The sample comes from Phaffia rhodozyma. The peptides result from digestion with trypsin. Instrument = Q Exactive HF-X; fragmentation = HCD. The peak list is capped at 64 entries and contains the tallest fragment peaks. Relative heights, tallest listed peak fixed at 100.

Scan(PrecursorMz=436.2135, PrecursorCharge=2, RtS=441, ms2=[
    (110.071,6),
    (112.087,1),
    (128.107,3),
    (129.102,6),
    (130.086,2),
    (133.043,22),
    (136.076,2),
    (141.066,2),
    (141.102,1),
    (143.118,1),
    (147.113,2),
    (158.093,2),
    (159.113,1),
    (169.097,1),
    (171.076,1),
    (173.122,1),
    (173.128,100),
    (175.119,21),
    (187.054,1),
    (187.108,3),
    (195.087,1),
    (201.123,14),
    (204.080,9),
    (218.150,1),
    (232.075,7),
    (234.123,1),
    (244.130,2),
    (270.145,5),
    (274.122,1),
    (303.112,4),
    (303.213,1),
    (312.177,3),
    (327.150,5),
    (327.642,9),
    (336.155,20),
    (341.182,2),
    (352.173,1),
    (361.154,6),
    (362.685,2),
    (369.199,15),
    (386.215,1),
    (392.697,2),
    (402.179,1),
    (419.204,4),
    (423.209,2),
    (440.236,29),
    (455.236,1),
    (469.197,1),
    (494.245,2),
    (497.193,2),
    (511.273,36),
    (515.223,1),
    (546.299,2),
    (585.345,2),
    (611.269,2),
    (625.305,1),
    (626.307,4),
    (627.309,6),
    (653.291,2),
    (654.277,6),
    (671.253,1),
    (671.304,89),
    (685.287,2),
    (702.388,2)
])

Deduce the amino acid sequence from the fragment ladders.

The precursor's neutral mass is 870.412 Da, given m/z 436.2135 and charge 2+.

y series, reading in from the C-terminus, initial value water plus a proton (19.018):
y1 175.119: +156.101 = R
y2 312.177: +137.058 = H
y3 369.199: +57.022 = G
y4 440.236: +71.037 = A
y5 511.273: +71.037 = A
y6 671.304: +160.031 = C(+57.02)
Remainder from the last y ion to MH+: 200.12 = a gap, perhaps L/I + S, or T + V

b series (read from the N-terminus; start 1.007, a proton):
b2 201.123: +200.116 = a gap, perhaps L/I + S, or T + V
b3 361.154: +160.031 = C(+57.02)

So far the sequence reads (200.116 Da)C[+57.0215]AAGHR, with masses in place of the unread parts.

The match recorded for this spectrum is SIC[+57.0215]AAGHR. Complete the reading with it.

200.116: SI, 200.116 by calculation
Total: 870.413 Da calculated, 870.412 Da from the precursor.

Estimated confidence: confident, 99%
Peak identities: 110.07 (immonium H), 112.09 (immonium R-17), 133.04 (immonium C(cam)), 158.09 (y1-17), 173.13 (a2), 175.12 (y1), 195.09 (internal-GH), 201.12 (b2), 204.08 (internal-C[+57.0215]A-28), 232.08 (internal-C[+57.0215]A), 274.12 (internal-IC[+57.0215]), 303.11 (internal-C[+57.0215]AA), 312.18 (y2), 327.64 (y6-17(2+)), 336.16 (y6(2+)), 352.17 (y3-17), 361.15 (b3), 369.20 (y3), 392.70 (y7(2+)), 423.21 (y4-17), 440.24 (y4), 494.25 (y5-17), 511.27 (y5), 654.28 (y6-17), 671.30 (y6)